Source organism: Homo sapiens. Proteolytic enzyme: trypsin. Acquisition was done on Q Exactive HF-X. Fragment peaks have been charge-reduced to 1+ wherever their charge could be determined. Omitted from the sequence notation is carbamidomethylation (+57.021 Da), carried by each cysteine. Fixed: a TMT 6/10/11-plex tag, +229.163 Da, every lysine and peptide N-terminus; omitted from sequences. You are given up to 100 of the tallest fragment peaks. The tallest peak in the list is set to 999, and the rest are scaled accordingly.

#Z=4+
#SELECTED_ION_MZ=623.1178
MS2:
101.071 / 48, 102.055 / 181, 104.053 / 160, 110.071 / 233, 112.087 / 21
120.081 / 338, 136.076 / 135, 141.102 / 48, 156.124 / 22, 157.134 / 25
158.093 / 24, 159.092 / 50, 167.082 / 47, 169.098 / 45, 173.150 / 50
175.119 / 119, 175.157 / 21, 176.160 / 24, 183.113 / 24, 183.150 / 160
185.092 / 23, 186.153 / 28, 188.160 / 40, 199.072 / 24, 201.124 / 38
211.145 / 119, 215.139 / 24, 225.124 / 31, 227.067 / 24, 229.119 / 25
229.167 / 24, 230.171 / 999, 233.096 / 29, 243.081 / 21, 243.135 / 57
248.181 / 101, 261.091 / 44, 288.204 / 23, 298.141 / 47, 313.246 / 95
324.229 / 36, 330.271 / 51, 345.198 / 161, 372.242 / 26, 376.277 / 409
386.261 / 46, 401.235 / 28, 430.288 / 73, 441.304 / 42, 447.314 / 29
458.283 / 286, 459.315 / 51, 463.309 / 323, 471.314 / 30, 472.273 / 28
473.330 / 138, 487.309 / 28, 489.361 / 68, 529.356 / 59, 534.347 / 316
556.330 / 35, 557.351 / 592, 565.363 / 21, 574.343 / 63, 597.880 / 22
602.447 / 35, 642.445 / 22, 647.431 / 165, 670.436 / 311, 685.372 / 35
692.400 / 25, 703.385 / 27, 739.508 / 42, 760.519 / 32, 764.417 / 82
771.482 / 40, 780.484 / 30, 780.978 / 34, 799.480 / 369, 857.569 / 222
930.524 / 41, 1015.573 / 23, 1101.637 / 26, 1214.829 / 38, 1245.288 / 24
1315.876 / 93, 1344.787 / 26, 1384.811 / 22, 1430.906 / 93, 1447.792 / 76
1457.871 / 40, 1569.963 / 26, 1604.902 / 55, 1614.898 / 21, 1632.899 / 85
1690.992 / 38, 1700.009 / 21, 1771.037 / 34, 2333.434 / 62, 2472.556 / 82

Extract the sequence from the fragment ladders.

Precursor m/z 623.1178, charge 4+, neutral mass 2488.442 Da.

Take water plus a proton (19.018) as the start and read the y series from the C-terminus:
y1 376.277: +357.259 = K(+229.16)
y2 463.309: +87.032 = S
y3 534.347: +71.038 = A
y4 647.431: +113.084 = L/I
y5 760.519: +113.088 = L/I
y6 857.569: +97.050 = P
y7 1214.829: +357.260 = K(+229.16)
y8 1315.876: +101.047 = T
y9 1430.906: +115.030 = D
y11 1690.992: +260.086 = possibly E + M
Delta mass, final y ion to intact peptide (MH+): 798.46 = unidentified residues

The b series is read from the N-terminus and starts from a proton (1.007):
b1 345.198: +344.191 = D with the terminal +229.16
b2 458.283: +113.085 = L/I
b3 557.351: +99.068 = V
b4 670.436: +113.085 = L/I
b5 799.480: +129.044 = E
b6 930.524: +131.044 = M
b? 1632.899: +702.375 = unidentified residues

Joining the ladders at b 930.524 and y 1430.906: 129.03 = E

The match is the peptide DIVIEMEDTKPLLASK. Its calculated mass is 2488.443 Da. Telling L from I takes more than these masses.

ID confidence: confident, 99%
Fragment annotation:
- 102.055: imm E
- 104.053: imm M
- 183.150: internal-PL-28
- 211.145: internal-PL
- 215.139: internal-IE-28
- 225.124: internal-IE-18
- 230.171: tag ion
- 233.096: internal-EM-28
- 243.081: internal-EM-18
- 243.135: internal-IE
- 261.091: internal-EM
- 324.229: internal-PLL
- 345.198: b1
- 376.277: y1
- 430.288: a2
- 441.304: internal-TK-18
- 458.283: b2
- 459.315: internal-TK
- 463.309: y2
- 529.356: a3
- 534.347: y3
- 556.330: internal-DTK-18
- 557.351: b3
- 574.343: internal-DTK
- 642.445: a4
- 647.431: y4
- 670.436: b4
- 703.385: internal-EDTK
- 760.519: y5
- 771.482: a5
- 780.484: y10^2
- 799.480: b5
- 857.569: y6
- 930.524: b6
- 1214.829: y7
- 1315.876: y8
- 1430.906: y9
- 1604.902: a10
- 1614.898: b10-18
- 1632.899: b10
- 1690.992: y11